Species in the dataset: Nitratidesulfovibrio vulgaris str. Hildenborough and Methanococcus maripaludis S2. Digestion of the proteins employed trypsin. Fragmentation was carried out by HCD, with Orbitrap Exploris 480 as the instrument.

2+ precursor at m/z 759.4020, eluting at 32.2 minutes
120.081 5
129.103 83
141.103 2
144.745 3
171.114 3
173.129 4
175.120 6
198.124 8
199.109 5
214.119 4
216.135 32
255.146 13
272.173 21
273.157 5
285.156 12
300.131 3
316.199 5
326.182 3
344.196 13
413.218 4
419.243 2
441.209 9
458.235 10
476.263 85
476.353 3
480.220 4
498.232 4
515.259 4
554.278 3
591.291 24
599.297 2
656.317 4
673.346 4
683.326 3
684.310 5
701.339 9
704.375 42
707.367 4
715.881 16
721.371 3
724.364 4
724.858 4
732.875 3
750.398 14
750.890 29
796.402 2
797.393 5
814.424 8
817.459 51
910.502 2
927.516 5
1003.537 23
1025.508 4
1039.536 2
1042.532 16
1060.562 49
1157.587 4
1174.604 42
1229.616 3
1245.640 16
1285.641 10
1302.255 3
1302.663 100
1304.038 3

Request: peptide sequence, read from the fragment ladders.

Charge 2+ and m/z 759.4020 put the neutral mass of the precursor at 1516.789 Da.

y series | from C-terminus | start H2O + H+ (19.018):
y1 175.120: +156.102 = R
y2 272.173: +97.053 = P
y3 419.243: +147.070 = F
y4 476.263: +57.020 = G
y5 591.291: +115.028 = D
y6 704.375: +113.084 = L/I
y7 817.459: +113.084 = L/I
y8 1003.537: +186.078 = W
y9 1060.562: +57.025 = G
y10 1174.604: +114.042 = N
y11 1245.640: +71.036 = A
y12 1302.663: +57.023 = G
From the last y ion to the intact peptide (MH+): 215.13 = perhaps K + S (order unknown)

The b-ion series, read from the N-terminus, with a start of 1.007 (one proton):
b2 216.135: +215.128 = perhaps K + S (order unknown)
b3 273.157: +57.022 = G
b4 344.196: +71.039 = A
b5 458.235: +114.039 = N
b6 515.259: +57.024 = G
b7 701.339: +186.080 = W
b8 814.424: +113.085 = L/I
b9 927.516: +113.092 = L/I
b10 1042.532: +115.016 = D

The steps fix <215.128>GANGWLLDGFPR, where a mass stands for residues that they leave open. I and L are not distinguished.

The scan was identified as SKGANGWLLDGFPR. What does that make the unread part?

215.128 Da is SK, whose residues add up to 215.127.
The whole peptide comes to 1516.779 Da, against 1516.789 measured.

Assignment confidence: 99%
Fragment annotation: 175.120 (y1), 272.173 (y2), 419.243 (y3), 476.263 (y4), 591.291 (y5), 704.375 (y6), 817.459 (y7), 1003.537 (y8), 1060.562 (y9), 1174.604 (y10), 1245.640 (y11), 1302.663 (y12), 715.881 (y13²⁺), 216.135 (b2), 273.157 (b3), 344.196 (b4), 458.235 (b5), 515.259 (b6), 701.339 (b7), 814.424 (b8), 927.516 (b9), 1042.532 (b10), 1157.587 (y10-NH3), 1285.641 (y12-NH3), 707.367 (y13-NH3²⁺), 198.124 (b2-H2O), 199.109 (b2-NH3), 255.146 (b3-H2O), 326.182 (b4-H2O), 441.209 (b5-NH3), 498.232 (b6-NH3), 683.326 (b7-H2O), 684.310 (b7-NH3), 797.393 (b8-NH3), 1025.508 (b10-NH3), 316.199 (a4), 673.346 (a7), 750.398 (prec-H2O²⁺), 750.890 (prec-NH3²⁺), 300.131 (GANG internal), 120.081 (immonium F)